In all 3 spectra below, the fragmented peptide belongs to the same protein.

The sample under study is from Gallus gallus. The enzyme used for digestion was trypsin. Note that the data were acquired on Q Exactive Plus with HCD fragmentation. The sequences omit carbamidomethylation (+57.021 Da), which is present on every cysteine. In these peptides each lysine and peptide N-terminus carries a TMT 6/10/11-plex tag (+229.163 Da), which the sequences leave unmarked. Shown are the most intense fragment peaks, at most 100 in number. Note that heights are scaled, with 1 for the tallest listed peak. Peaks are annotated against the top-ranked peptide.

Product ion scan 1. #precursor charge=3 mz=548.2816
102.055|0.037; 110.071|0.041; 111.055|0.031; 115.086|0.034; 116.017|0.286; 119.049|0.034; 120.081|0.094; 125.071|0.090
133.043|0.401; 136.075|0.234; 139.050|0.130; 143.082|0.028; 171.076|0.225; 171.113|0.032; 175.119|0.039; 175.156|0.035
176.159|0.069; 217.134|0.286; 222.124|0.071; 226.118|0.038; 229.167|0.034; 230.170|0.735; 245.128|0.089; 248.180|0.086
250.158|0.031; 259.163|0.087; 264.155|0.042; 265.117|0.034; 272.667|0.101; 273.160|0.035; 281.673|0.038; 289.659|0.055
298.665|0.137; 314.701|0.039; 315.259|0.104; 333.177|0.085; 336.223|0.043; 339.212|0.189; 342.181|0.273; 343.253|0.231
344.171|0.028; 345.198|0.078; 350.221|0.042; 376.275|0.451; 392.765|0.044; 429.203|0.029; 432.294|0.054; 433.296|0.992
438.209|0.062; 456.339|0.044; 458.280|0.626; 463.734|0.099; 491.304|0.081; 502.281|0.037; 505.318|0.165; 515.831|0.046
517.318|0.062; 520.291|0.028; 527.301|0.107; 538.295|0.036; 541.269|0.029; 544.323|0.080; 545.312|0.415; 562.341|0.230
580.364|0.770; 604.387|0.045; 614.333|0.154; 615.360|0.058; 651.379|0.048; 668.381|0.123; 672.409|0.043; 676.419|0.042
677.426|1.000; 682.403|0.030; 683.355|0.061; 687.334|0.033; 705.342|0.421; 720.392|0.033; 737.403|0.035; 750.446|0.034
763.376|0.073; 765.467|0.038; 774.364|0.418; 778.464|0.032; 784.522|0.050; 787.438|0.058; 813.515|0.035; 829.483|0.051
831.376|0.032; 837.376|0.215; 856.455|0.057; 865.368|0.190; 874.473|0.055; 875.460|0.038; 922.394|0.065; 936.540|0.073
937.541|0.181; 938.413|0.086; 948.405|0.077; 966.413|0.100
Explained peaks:
y1 +K: 376.275
y2 +G: 433.296
y3 +F: 580.364
y4(2+) +P: 339.212
y5 +T: 778.464
b1 +I: 343.253
b2 +D: 458.280
b3 +S: 545.312
b4 +C: 705.342
b5 +C: 865.368
b6 +T: 966.413
b3-H2O: 527.301
b4-H2O: 687.334
b6-H2O: 948.405
a1: 315.259
a3: 517.318
a5: 837.376
int PF-CO: 217.134
int PF: 245.128
imm(F): 120.081
imm(C(cam)): 133.043
whole tag: 230.170
Call: IDSCCTPFGK
Est. probability: 99%

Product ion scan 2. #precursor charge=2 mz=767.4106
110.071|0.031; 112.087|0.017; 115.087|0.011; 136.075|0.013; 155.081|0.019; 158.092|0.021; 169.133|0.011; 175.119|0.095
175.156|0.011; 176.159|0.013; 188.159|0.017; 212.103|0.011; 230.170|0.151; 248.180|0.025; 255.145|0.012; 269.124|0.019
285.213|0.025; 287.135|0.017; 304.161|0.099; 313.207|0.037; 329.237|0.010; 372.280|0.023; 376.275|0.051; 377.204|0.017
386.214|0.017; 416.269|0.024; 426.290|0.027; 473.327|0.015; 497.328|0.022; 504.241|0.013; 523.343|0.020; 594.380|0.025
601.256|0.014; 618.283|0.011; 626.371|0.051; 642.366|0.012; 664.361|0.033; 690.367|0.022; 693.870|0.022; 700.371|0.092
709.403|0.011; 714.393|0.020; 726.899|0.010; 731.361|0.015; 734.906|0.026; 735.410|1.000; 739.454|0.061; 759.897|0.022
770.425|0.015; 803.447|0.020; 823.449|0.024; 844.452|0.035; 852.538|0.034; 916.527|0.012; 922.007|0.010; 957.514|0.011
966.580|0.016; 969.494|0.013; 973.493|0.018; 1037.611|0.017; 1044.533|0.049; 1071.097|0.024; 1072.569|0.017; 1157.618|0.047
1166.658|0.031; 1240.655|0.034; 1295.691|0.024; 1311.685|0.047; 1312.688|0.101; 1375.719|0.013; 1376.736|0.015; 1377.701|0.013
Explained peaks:
y1 +R: 175.119
y2 +E: 304.161
y4 +AE: 504.241
y5 +N: 618.283
y6 +I: 731.361
y7 +L: 844.452
y8 +E: 973.493
y9 +A: 1044.533
y10 +L: 1157.618
b1 +M(ox): 377.204
b4 +LAE: 690.367
b5 +L: 803.447
b6 +I: 916.527
y1-NH3: 158.092
y2-NH3: 287.135
y5-NH3: 601.256
b2-CH4SO: 426.290
b3-CH4SO: 497.328
b4-CH4SO: 626.371
b5-CH4SO: 739.454
b6-CH4SO: 852.538
b7-CH4SO: 966.580
b8-CH4SO: 1037.611
b9-CH4SO: 1166.658
p-CH4SO(2+): 735.410
imm(R-NH3): 112.087
whole tag: 230.170
Call: M(ox)LAELINAEER
Est. probability: 99%

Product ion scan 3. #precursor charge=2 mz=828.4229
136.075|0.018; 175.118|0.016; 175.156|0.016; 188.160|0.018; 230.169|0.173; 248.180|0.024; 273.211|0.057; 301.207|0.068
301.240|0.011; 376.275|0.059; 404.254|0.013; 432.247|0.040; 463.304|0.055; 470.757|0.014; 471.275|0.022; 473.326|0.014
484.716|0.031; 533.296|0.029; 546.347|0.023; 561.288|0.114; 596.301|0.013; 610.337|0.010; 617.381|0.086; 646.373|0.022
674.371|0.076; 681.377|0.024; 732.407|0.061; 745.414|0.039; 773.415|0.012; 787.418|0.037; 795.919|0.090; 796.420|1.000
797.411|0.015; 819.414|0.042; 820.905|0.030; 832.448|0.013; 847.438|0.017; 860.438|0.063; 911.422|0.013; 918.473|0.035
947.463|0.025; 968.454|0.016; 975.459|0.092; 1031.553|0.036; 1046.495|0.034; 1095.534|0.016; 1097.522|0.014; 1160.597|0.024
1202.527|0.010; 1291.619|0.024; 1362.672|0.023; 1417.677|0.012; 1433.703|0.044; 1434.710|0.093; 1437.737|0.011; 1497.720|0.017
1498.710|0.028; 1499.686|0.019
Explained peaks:
y1 +K: 376.275
y2 +S: 463.304
y3 +M(ox): 610.337
y4 +A: 681.377
y6 +DD: 911.422
y8 +LA: 1095.534
b1 +A: 301.207
b2 +M: 432.247
b3 +E: 561.288
b4 +L: 674.371
b5 +A: 745.414
b6 +D: 860.438
b7 +D: 975.459
b8 +A: 1046.495
y4-CH4SO: 617.381
y5-CH4SO: 732.407
y7-CH4SO: 918.473
y8-CH4SO: 1031.553
y9-CH4SO: 1160.597
a1: 273.211
a2: 404.254
a3: 533.296
a4: 646.373
a7: 947.463
p-CH4SO(2+): 796.420
p-H2O(2+): 819.414
whole tag: 230.169
Call: AMELADDAM(ox)SK
Est. probability: 99%

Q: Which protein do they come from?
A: DNA mismatch repair protein Msh6 (MSH6, E1BYJ2).

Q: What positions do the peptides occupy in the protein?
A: AMELADDAMSK (151-161), IDSCCTPFGK (739-748), MLAELINAEER (991-1001).

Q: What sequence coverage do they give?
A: The peptides cover 32 of the 1337 residues, i.e. 2%.